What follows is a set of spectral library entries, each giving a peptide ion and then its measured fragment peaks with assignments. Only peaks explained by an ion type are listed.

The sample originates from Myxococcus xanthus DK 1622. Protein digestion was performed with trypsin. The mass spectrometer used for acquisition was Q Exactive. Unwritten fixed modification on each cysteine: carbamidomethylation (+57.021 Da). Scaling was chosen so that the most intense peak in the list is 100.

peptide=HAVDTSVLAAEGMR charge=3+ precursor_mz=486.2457
102.06	12	immonium E
110.07	39	immonium H
158.09	22	y1-NH3+
175.12	88	y1+
209.10	31	b2+
308.17	13	b3+
346.15	11	y3-NH3+
363.18	54	y3+
492.22	36	y4+
563.26	82	y5+
593.27	63	b6-H2O+
611.28	45	b6+
634.30	100	y6+
692.34	39	b7-H2O+
710.35	49	b7+
747.38	48	y7+
Probability: 0.99

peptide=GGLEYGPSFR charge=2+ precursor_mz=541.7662
84.04	5	immonium E-H2O
86.10	100	immonium L/I
87.06	2	a2+
102.06	6	immonium E
112.09	2	immonium R-NH3
120.08	9	immonium F
136.08	9	immonium Y
143.12	4	internal GL-CO
157.10	3	internal PS-CO
158.09	3	y1-NH3+
171.11	4	internal GL
175.12	15	y1+
185.09	4	internal PS
200.14	4	a3+
215.14	5	internal LE-CO
228.13	15	b3+
243.13	7	internal LE
329.18	3	a4+
332.16	2	internal PSF
357.18	4	b4+
506.27	11	y4+
546.27	2	y5-NH3+
563.29	29	y5+
726.36	28	y6+
837.38	3	y7-H2O+
855.40	13	y7+
Probability: 0.99

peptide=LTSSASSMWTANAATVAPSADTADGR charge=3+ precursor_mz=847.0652
175.12	17	y1+
186.09	8	internal AN
187.14	12	a2+
189.09	3	internal TS
197.13	5	b2-H2O+
201.12	12	internal TV
215.14	14	b2+
232.14	44	y2+
257.13	3	internal ANA
272.16	4	internal ATV
284.16	3	b3-H2O+
287.13	4	internal TAN
347.17	3	y3+
418.20	4	y4+
445.20	23	y9++
519.26	15	y5+
634.28	4	y6+
705.33	4	y7+
747.33	4	b8-H2O+
765.34	3	b8+
792.35	11	y8+
889.40	100	y9+
960.43	36	y10+
1034.46	5	b10-H2O+
1052.49	3	b10+
1059.52	10	y11+
1160.56	5	y12+
Probability: 0.99

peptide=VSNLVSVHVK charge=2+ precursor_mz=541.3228
84.08	6	immonium K-NH3
86.10	22	immonium L/I
87.06	96	immonium N
110.07	17	immonium H
129.10	8	y1-H2O+
130.09	9	y1-NH3+
147.11	16	y1+
159.11	56	a2+
169.10	7	b2-H2O+
187.11	44	b2+
200.14	42	internal NL-CO
202.08	35	internal SN
209.14	7	internal VH-CO
228.13	18	internal NL
237.13	25	internal VH
246.18	13	y2+
283.14	28	b3-H2O+
297.16	4	internal SNL-H2O
301.15	52	b3+
315.17	20	internal SNL
324.17	24	internal SVH
327.20	8	internal NLV
336.20	4	internal VHV
365.23	4	y3-H2O+
383.24	46	y3+
386.24	23	a4+
391.25	5	y7++
396.22	7	b4-H2O+
397.21	4	b4-NH3+
414.24	21	b4+
423.23	34	internal VSVH
448.27	6	y8++
482.31	14	y4+
491.79	5	y9++
569.34	89	y5+
582.33	4	b6-H2O+
668.41	100	y6+
781.49	34	y7+
836.47	8	b8+
878.51	5	y8-NH3+
895.54	35	y8+
965.55	7	y9-NH3+
982.57	24	y9+
Probability: 0.99

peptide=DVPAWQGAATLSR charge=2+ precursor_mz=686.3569
101.07	10	immonium Q
141.10	42	internal PA-CO
159.09	58	immonium W
169.10	74	internal PA
175.12	26	y1+
187.11	51	a2+
201.12	5	internal LS
215.10	12	b2+
258.13	6	internal AW
262.15	8	y2+
312.16	12	b3+
315.14	15	internal WQ
355.18	28	internal PAW
375.24	6	y3+
383.19	8	b4+
476.28	11	y4+
483.24	21	internal PAWQ
486.75	6	y9-NH3++
495.26	11	y9++
547.32	17	y5+
579.31	81	y11++
618.36	17	y6+
675.38	100	y7+
785.43	5	y8-H2O+
786.41	15	y8-NH3+
803.44	69	y8+
989.52	58	y9+
1060.55	28	y10+
1157.61	30	y11+
Probability: 0.99

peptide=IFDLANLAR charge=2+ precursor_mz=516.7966
86.10	100	immonium L/I
112.09	1	immonium R-NH3
120.08	39	immonium F
157.13	2	internal LA-CO
175.12	12	y1+
185.13	3	internal LA
233.16	28	a2+
261.16	6	b2+
263.10	2	internal FD
299.17	1	internal LAN
376.18	7	b3+
473.28	6	y4+
544.32	11	y5+
657.40	13	y6+
772.43	31	y7+
919.50	11	y8+
Probability: 0.99